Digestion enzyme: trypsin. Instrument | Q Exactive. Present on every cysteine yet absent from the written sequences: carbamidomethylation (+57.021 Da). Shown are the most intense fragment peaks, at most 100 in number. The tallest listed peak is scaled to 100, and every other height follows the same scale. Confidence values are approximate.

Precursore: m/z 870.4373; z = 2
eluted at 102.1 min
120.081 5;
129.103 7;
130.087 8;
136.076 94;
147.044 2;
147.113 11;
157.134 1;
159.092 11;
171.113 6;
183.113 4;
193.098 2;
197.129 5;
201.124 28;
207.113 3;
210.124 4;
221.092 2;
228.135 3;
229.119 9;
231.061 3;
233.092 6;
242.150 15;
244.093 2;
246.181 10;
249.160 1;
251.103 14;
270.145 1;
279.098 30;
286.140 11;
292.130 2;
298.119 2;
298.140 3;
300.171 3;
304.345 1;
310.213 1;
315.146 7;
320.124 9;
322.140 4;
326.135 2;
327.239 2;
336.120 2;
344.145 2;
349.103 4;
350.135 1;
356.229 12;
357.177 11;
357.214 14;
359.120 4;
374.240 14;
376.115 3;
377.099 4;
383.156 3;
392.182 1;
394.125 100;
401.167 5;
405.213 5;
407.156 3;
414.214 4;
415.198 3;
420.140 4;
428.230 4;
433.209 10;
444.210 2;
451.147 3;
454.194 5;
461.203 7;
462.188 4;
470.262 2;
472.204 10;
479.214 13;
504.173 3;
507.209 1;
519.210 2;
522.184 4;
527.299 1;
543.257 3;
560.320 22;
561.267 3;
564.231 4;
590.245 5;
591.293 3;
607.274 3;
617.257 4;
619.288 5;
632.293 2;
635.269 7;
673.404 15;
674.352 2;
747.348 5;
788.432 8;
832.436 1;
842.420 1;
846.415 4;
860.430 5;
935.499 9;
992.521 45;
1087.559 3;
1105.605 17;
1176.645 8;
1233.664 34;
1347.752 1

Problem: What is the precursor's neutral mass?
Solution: With 1.00728 as the proton mass, (m/z − 1.00728) × 2 = 1738.860 Da.

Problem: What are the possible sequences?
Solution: YDDIGALGFDLWQVK
Reliability: firm, 99%
Other possibilities: none

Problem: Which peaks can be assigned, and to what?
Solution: 147.113 = y1+ | 246.181 = y2+ | 374.240 = y3+ | 560.320 = y4+ | 673.404 = y5+ | 788.432 = y6+ | 935.499 = y7+ | 992.521 = y8+ | 1105.605 = y9+ | 1176.645 = y10+ | 1233.664 = y11+ | 279.098 = b2+ | 394.125 = b3+ | 507.209 = b4+ | 564.231 = b5+ | 635.269 = b6+ | 129.103 = y1-H2O+ | 130.087 = y1-NH3+ | 356.229 = y3-H2O+ | 357.214 = y3-NH3+ | 376.115 = b3-H2O+ | 617.257 = b6-H2O+ | 251.103 = a2+ | 479.214 = a4+ | 607.274 = a6+ | 171.113 = IG internal | 201.124 = DI-CO internal | 228.135 = QV internal | 229.119 = DI internal | 231.061 = DD internal | 242.150 = IGA internal | 286.140 = DIG internal | 300.171 = LW internal | 315.146 = WQ internal | 320.124 = GFD internal | 344.145 = DDI internal | 357.177 = DIGA internal | 401.167 = DDIG internal | 414.214 = WQV internal | 415.198 = DLW internal | 428.230 = LWQ internal | 433.209 = LGFD internal | 527.299 = LWQV internal | 543.257 = DLWQ internal | 120.081 = imm(F) | 136.076 = imm(Y) | 159.092 = imm(W)

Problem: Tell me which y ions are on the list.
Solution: y1, y2, y3, y4, y5, y6, y7, y8, y9, y10 and y11.